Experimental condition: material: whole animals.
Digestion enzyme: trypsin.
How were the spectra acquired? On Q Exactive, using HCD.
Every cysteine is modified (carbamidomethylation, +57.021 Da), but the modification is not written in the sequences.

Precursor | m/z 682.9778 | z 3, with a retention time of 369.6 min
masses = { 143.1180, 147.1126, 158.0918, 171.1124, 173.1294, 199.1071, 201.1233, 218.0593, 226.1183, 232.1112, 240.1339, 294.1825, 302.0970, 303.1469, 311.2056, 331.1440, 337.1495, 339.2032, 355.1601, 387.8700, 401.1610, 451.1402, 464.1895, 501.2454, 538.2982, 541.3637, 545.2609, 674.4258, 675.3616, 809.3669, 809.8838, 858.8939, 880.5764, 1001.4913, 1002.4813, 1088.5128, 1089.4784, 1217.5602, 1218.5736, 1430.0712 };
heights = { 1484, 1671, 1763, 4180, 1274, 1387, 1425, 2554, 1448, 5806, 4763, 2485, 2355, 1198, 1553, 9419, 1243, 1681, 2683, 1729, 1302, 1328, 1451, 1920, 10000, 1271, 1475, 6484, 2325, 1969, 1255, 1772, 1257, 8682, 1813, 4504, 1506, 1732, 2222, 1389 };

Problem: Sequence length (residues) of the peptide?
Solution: It contains 18 residues.

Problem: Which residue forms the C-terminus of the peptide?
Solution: It is lysine (K).

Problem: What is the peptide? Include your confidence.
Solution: LGCVEDGVESPNDHPFFK
Assignment confidence: 99%
Other possibilities: none

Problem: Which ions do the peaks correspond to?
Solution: [(143.1180, "a2"), (147.1126, "y1"), (171.1124, "b2"), (218.0593, "int. GC"), (294.1825, "y2"), (302.0970, "int. EDG"), (303.1469, "a3"), (331.1440, "b3"), (464.1895, "int. PNDH"), (501.2454, "y8(2+)"), (538.2982, "y4"), (675.3616, "y5"), (809.3669, "y14(2+)"), (858.8939, "y15(2+)"), (1001.4913, "y8"), (1088.5128, "y9"), (1217.5602, "y10"), (1218.5736, "y10 isotope")]